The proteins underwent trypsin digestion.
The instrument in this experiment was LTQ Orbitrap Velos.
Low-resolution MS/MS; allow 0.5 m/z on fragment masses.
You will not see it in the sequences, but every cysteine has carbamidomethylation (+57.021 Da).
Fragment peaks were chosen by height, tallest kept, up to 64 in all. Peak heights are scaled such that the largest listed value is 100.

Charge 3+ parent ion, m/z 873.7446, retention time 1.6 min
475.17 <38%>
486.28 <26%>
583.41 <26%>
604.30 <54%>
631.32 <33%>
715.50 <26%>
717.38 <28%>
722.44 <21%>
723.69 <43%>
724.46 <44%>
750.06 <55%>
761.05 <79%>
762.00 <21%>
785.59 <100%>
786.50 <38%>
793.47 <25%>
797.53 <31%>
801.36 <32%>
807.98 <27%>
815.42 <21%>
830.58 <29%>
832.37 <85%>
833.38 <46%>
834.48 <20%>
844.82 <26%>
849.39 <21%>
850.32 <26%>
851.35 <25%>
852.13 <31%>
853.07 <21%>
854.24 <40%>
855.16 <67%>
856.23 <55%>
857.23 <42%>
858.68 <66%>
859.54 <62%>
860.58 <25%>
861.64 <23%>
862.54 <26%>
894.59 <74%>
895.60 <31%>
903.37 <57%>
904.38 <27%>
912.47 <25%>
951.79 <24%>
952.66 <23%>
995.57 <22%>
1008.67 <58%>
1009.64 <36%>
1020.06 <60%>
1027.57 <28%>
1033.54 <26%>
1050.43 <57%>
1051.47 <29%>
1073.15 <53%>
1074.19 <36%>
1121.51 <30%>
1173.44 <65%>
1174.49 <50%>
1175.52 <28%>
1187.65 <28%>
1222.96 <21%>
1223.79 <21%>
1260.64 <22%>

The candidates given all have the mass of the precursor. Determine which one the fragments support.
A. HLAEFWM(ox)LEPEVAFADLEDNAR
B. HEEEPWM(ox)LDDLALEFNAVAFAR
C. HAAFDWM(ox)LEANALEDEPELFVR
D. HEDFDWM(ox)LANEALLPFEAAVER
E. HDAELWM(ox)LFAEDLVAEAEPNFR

The answer is A.

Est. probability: 90%
Matched peaks:
| m/z | ion |
|---|---|
| 475.17 | y4 |
| 604.30 | y5 |
| 717.38 | y6 |
| 723.69 | y13 2+ |
| 750.06 | b12 2+ |
| 785.59 | b13 2+ |
| 832.37 | y7 |
| 833.38 | y7 isotope |
| 844.82 | y15 2+ |
| 894.59 | b15 2+ |
| 903.37 | y8 |
| 904.38 | y8 isotope |
| 951.79 | b16 2+ |
| 1008.67 | b17 2+ |
| 1050.43 | y9 |
| 1051.47 | y9 isotope |
| 1073.15 | b18 2+ |
| 1121.51 | y10 |
| 1173.44 | b9 |
| 1174.49 | b9 isotope |
| 1187.65 | b20 2+ |
| 1222.96 | b21 2+ |